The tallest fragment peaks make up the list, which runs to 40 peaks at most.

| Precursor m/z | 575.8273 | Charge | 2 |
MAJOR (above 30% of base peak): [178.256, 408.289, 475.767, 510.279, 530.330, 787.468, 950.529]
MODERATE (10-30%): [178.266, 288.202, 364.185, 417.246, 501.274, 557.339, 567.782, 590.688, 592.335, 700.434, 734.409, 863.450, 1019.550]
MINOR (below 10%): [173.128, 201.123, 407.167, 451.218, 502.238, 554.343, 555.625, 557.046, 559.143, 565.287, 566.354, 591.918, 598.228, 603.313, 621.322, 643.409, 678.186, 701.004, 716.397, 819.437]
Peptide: SLYSGLLERL, near certain
Elemental formula: C52H87N13O16; Monoisotopic mass: 1149.6394 Da; Precursor error: +0.6 ppm; Explained intensity: 64%; Backbone bonds with an ion: 8 of 9; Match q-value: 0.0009; Protein match: Transforming growth factor beta activator LRRC32 (LRRC32, Q14392); Residues: 135-144; Species: Homo sapiens
Assigned peaks:
- 510.279: b9^2+
- 950.529: y8
- 475.767: y8^2+
- 530.330: y4
- 787.468: y7
- 417.246: y3
- 700.434: y6
- 501.274: b9-H2O^2+
- 734.409: b7
- 288.202: y2
- 863.450: b8
- 364.185: b3
- 1019.550: b9
- 603.313: b6-H2O
- 173.128: a2
- 201.123: b2
- 716.397: b7-H2O
- 451.218: b4
- 643.409: y5
- 621.322: b6

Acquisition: The sample was taken from Homo sapiens. Enzyme: none (no digestion step). Mass spectrometer: Orbitrap Fusion Lumos. Fragmentation method: CID.